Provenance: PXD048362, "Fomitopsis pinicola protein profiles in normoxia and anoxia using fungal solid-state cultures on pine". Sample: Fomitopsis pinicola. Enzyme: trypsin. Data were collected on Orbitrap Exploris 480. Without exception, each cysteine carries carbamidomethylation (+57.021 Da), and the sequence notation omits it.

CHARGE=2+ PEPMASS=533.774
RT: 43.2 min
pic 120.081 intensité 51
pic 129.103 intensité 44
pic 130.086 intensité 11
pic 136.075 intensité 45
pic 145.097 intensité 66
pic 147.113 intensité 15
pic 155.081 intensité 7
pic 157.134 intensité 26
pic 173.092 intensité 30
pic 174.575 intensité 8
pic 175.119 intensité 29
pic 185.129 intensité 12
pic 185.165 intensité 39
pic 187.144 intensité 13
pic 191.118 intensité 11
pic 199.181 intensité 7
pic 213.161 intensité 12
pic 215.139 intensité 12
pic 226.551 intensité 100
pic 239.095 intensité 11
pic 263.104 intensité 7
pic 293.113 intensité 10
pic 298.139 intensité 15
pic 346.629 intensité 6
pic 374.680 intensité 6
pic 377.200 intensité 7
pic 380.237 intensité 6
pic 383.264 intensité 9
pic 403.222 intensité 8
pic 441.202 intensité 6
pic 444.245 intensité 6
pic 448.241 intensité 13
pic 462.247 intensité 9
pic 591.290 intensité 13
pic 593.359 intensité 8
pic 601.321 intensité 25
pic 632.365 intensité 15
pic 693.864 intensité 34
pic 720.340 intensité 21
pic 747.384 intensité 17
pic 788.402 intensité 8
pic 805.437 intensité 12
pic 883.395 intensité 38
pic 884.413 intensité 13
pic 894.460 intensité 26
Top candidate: TAFDALATEK
Posterior probability: 99%
Modifications: none
Calculated mass: 1065.5342 Da
Backbone bonds with an ion: 6 of 9
Protein: GH18 domain-containing protein (FOMPIDRAFT_40309, S8FD57)
Precursor neutral mass: 1065.533 Da
Residues whose order the peaks leave open: T1-A2, A5-L6, T8-E9
Fragment assignments:
120.081 → imm. F
129.103 → y1-H2O
130.086 → y1-NH3
145.097 → a2
147.113 → y1
155.081 → b2-H2O
173.092 → b2
377.200 → y3
448.241 → y4
632.365 → y6
747.384 → y7
894.460 → y8